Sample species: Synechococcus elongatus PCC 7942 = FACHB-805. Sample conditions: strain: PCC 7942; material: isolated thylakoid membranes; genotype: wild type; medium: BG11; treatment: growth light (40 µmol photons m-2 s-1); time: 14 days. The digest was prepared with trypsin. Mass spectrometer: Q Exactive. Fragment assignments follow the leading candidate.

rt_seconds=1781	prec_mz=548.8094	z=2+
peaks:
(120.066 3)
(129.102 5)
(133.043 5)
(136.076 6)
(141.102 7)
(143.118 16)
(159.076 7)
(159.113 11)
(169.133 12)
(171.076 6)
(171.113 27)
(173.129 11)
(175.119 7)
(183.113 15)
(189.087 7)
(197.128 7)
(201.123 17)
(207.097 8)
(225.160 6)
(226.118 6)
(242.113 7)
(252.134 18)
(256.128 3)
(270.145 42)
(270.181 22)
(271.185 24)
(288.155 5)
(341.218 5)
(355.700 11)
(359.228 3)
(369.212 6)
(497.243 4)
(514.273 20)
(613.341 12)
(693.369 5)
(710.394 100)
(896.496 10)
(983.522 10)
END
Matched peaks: 175.119 [y1+]; 514.273 [y5+]; 613.341 [y6+]; 710.394 [y7+]; 355.700 [y7++]; 896.496 [y9+]; 983.522 [y10+]; 201.123 [b2+]; 288.155 [b3+]; 497.243 [y5-NH3+]; 693.369 [y7-NH3+]; 183.113 [b2-H2O+]; 270.145 [b3-H2O+]; 369.212 [b4-H2O+]; 173.129 [a2+]; 169.133 [int VP-CO]; 197.128 [int VP]; 226.118 [int PQ]
Likeliest peptide: ISSVPVGGPQR
ID confidence: 0.99
Other candidates: -
Molecular formula: C47H81N15O15; Mass error: +0.5 ppm; Share of listed intensity explained: 61%; From protein: Methylase involved in ubiquinone/menaquinone biosynthesis-like (Synpcc7942_0135, Q31S02)